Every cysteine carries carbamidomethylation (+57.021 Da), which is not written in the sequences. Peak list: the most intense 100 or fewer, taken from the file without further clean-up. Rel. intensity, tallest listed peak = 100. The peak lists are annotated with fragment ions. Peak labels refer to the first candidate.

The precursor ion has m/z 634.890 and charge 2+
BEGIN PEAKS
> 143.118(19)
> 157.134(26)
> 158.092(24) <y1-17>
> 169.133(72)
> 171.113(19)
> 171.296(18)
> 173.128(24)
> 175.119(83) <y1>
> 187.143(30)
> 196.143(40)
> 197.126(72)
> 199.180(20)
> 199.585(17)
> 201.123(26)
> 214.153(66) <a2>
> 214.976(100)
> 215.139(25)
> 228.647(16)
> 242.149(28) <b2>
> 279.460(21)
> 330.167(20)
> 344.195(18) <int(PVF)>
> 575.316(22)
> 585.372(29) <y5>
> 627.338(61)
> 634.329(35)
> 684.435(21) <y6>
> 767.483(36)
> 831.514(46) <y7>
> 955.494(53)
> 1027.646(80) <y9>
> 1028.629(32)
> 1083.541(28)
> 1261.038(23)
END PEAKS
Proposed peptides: {"QIPVFVLTPVR": "high, 99%"}
PTMs: none; Monoisotopic mass: 1267.7652 Da; Explained intensity: 32%; Backbone bonds with an ion: 5 of 10; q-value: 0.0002; Measured neutral mass: 1267.765 Da; Order taken from the database: Q1-I2, P3-V4, L7-V10

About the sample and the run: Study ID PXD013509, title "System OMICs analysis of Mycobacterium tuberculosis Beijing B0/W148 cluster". Species sampled: Mycobacterium tuberculosis. Conditions of this sample: material: cells; medium: Middlebrook 7H9 with OADC; extract: whole-cell lysate, in-gel trypsin digest. The protease here was trypsin. The instrument used was Q Exactive.